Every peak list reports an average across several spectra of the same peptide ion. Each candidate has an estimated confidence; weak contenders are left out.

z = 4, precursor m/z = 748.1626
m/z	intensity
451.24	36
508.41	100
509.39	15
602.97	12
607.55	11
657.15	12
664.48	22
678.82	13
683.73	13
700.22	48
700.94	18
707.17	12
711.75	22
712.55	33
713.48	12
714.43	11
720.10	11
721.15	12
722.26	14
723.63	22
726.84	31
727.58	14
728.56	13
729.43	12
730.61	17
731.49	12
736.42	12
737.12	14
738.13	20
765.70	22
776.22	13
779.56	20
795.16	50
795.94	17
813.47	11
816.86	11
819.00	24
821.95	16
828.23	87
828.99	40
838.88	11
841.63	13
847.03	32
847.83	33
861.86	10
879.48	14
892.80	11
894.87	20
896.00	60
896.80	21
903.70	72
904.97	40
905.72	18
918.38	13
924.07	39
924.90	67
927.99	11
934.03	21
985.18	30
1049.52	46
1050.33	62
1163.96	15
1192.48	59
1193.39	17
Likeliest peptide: [+304.2054]-K[+304.2054]DETGQVYYLYEIDGVGK[+304.2054], confident
Modified residues: an iTRAQ 8-plex tag on the N-terminus, an iTRAQ 8-plex tag on K1 and an iTRAQ 8-plex tag on K18 | Elemental formula: C115[13C]21H213N30[15N]3O41 | Calculated mass: 2988.6212 Da | Matched intensity: 30% | Cleavages seen: 11 of 17 | Organism: Arabidopsis thaliana
Explained peaks:
451.24	36	y1
508.41	100	y2
509.39	15	y2 M+1
602.97	12	none
607.55	11	y3
657.15	12	none
664.48	22	y4
678.82	13	none
683.73	13	none
700.22	48	none
700.94	18	none
707.17	12	none
711.75	22	none
712.55	33	none
713.48	12	none
714.43	11	none
720.10	11	none
721.15	12	none
722.26	14	none
723.63	22	none
726.84	31	none
727.58	14	none
728.56	13	none
729.43	12	none
730.61	17	none
731.49	12	none
736.42	12	none
737.12	14	none
738.13	20	none
765.70	22	b8^2
776.22	13	none
779.56	20	y5
795.16	50	none
795.94	17	none
813.47	11	none
816.86	11	none
819.00	24	none
821.95	16	none
828.23	87	none
828.99	40	none
838.88	11	none
841.63	13	none
847.03	32	b9^2
847.83	33	none
861.86	10	y12^2
879.48	14	none
892.80	11	none
894.87	20	none
896.00	60	none
896.80	21	none
903.70	72	b10^2
904.97	40	none
905.72	18	none
918.38	13	none
924.07	39	none
924.90	67	none
927.99	11	none
934.03	21	none
985.18	30	b11^2
1049.52	46	b12^2
1050.33	62	none
1163.96	15	b14^2
1192.48	59	b15^2
1193.39	17	none

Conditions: Sampled organism(s): Arabidopsis thaliana. The fragmentation method was CID. Fragments were measured at unit resolution, so match them within 0.5 m/z.